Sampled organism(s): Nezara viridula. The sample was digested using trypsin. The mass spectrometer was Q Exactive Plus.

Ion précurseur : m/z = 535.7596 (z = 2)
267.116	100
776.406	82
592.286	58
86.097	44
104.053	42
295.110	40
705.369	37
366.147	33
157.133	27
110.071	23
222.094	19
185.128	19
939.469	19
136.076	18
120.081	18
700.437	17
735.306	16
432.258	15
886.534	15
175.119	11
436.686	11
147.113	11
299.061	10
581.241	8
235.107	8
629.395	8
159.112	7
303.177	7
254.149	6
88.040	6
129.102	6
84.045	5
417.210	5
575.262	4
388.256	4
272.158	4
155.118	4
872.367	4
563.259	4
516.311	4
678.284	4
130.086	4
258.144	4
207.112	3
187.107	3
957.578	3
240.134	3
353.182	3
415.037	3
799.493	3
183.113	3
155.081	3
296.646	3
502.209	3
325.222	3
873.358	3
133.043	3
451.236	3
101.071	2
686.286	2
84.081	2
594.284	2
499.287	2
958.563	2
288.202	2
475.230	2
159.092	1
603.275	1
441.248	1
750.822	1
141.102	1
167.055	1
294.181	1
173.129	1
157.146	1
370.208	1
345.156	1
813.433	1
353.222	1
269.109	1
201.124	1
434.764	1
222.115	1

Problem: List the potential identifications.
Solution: MYAIC[+57.0215]GSIR
Match probability: 99%

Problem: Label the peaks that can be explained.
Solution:
  86.097 imm(L/I)
  104.053 imm(M)
  133.043 imm(C(cam))
  136.076 imm(Y)
  173.129 internal SI-CO
  175.119 y1+
  183.113 internal SI-H2O
  201.124 internal SI
  207.112 internal YA-CO
  235.107 internal YA
  240.134 internal GSI-H2O
  258.144 internal GSI
  267.116 a2+
  288.202 y2+
  295.110 b2+
  296.646 y5++
  345.156 internal AIC[+57.0215]
  366.147 b3+
  432.258 y4+
  575.262 y5-NH3+
  592.286 y5+
  705.369 y6+
  776.406 y7+
  939.469 y8+
Looks chimeric with: LASVAIQGAIK (2+), giving y1+ 147.113, b2+ 185.128, b3+ 272.158, y4+ 388.256, y5+ 516.311, y6+ 629.395, y7+ 700.437, y9+ 886.534